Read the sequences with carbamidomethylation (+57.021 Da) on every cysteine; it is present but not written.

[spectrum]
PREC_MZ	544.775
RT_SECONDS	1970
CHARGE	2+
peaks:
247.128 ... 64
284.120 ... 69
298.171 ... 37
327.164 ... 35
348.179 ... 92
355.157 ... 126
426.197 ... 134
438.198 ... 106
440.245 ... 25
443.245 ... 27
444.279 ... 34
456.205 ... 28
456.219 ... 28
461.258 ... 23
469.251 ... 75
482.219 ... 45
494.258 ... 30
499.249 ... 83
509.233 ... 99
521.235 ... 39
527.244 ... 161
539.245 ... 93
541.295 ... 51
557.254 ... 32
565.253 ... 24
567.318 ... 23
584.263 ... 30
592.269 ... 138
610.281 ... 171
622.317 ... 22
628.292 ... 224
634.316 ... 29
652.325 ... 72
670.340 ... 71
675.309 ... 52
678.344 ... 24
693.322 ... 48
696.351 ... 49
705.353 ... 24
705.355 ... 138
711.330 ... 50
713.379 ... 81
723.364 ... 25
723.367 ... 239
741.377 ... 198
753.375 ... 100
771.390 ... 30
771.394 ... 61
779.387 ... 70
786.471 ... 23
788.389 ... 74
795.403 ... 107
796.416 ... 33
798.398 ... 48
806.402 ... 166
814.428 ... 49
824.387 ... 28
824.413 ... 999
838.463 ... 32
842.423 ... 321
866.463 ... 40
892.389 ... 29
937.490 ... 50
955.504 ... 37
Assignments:
247.128	y2 +LD
348.179	y3 +T
461.258	y4 +L
284.120	b3 +APD
355.157	b4 +A
426.197	b5 +A
527.244	b6 +T
628.292	b7 +T
741.377	b8 +L
842.423	b9 +T
955.504	b10 +L
443.245	y4-H2O
509.233	b6-H2O
610.281	b7-H2O
723.367	b8-H2O
824.413	b9-H2O
937.490	b10-H2O
327.164	a4
499.249	a6
713.379	a8
814.428	a9
456.205	internal PDAAT
557.254	internal PDAATT
ID: APDAATTLTLD
Assignment confidence: high
Other candidates: none in contention
Mods: none
Chemical formula: C46H77N11O19
Theoretical neutral mass: 1087.5397 Da
Bond coverage: 8 of 10
Organism: Caulobacter vibrioides
Measured neutral mass: 1087.535 Da
Residues whose order the peaks leave open: A1-D3

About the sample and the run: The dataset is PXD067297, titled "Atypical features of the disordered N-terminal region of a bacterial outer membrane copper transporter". Sampled organism(s): Caulobacter vibrioides NA1000. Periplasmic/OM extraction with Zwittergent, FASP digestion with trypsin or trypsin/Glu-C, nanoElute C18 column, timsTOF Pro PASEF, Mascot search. The sample: strain: NA1000; medium: PYE. Digestion: trypsin. Run on timsTOF Pro.